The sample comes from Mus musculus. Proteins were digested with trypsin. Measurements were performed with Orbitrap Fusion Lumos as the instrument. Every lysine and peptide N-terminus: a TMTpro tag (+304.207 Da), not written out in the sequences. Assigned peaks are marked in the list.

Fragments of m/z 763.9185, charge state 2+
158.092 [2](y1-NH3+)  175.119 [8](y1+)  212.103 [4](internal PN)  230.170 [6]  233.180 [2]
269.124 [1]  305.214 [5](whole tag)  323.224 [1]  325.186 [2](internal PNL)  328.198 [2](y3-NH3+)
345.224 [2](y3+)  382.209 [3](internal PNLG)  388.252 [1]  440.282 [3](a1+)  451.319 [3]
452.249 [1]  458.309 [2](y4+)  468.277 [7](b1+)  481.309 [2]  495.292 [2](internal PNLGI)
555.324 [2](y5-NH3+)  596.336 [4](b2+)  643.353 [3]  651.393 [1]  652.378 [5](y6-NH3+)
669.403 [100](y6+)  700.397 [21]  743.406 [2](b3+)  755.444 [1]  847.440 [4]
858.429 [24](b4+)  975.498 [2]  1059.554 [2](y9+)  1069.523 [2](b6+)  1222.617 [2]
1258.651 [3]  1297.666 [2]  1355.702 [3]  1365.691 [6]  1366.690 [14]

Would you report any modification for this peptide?
No modification to report.

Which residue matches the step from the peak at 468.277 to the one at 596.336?
The two peaks differ by 128.059; this matches glutamine (Q), residue mass 128.059.

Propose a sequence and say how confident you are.
YQFDPNLGIR
How sure: firm

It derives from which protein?
Proteasome adapter and scaffold protein ECM29 (Ecpas, Q6PDI5), residues 1125 to 1134.

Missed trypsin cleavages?
The peptide contains none.

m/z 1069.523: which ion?
Ion: b6+. m/z: 1069.523. Corresponds to the first 6 residues (YQFDPN), charge 1+.

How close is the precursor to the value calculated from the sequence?
By calculation the m/z is 763.9180, which means an error of +0.7 ppm.